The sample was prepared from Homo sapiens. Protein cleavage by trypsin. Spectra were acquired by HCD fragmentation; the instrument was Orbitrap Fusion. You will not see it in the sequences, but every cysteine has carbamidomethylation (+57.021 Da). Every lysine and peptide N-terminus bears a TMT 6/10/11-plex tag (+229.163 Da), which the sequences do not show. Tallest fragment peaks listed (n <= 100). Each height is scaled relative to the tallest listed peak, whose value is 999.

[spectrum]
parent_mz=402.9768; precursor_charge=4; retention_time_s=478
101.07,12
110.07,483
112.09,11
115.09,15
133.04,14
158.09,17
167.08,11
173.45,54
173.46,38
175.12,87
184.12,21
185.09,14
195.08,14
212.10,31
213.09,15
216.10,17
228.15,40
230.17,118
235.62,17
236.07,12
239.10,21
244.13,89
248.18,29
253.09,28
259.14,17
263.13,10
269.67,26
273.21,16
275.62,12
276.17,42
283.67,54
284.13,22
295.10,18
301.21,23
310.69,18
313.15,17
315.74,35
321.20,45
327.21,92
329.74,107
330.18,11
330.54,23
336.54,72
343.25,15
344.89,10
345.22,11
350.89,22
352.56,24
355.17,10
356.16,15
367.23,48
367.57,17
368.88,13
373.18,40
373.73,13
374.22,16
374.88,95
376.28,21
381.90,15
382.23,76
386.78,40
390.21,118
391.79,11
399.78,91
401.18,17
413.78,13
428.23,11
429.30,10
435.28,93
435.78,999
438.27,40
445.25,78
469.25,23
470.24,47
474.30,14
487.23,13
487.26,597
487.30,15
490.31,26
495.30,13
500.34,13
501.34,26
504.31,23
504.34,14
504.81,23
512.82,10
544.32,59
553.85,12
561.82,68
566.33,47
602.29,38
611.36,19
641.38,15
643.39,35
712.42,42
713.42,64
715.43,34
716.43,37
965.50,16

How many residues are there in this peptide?
A total of 10 residues.

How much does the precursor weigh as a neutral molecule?
Mass (neutral) 1607.878 Da, computed as (m/z − 1.00728) × 4.

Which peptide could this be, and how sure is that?
* AKPDHDPNTR, 0.99

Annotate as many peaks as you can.
435.78: b4++
487.26: y4
110.07: Imm-H
390.21: y3
230.17: cleaved tag
329.74: b2++
374.88: b6+++
244.13: y4++
175.12: y1
445.25: b8+++
336.54: b5+++
561.82: b6++
470.24: y4-NH3
276.17: y2
373.18: y3-NH3
602.29: y5
212.10: internal PN
253.09: internal DH
469.25: y4-H2O
504.81: b5++ M+1
504.31: b5++
301.21: b1
313.15: internal PNT
259.14: y2-NH3
158.09: y1-NH3
235.62: y4-NH3++
216.10: internal NT
273.21: a1
213.09: internal PD
185.09: internal PD-CO
495.30: b5-H2O++
112.09: Imm-R-NH3